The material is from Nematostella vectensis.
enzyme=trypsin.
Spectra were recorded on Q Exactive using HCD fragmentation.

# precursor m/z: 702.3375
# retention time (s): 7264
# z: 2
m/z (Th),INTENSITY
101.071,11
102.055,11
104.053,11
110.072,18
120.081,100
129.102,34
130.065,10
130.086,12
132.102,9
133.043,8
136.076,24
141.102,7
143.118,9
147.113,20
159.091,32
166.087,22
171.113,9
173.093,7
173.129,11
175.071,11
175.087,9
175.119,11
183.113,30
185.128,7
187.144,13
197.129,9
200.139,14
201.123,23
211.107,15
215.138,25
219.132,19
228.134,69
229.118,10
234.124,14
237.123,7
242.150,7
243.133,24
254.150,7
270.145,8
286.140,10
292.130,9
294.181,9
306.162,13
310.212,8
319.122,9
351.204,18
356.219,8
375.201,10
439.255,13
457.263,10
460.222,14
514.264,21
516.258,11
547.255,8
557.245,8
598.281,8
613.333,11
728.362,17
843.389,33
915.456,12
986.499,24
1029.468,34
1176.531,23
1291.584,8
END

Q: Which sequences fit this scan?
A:
1) INFWDDVYGFK - very high

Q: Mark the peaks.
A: 120.081 (F immonium) | 228.134 (b2) | 129.102 (y1-H2O) | 1029.468 (y8) | 843.389 (y7) | 159.091 (W immonium) | 136.076 (Y immonium) | 1176.531 (y9) | 514.264 (y4) | 147.113 (y1) | 351.204 (y3) | 728.362 (y6) | 211.107 (b2-NH3) | 200.139 (a2) | 130.086 (y1-NH3) | 613.333 (y5) | 375.201 (b3) | 294.181 (y2)

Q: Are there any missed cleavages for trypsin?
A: None present.

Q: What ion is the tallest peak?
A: Identity of m/z 120.081: F immonium - the immonium ion of phenylalanine.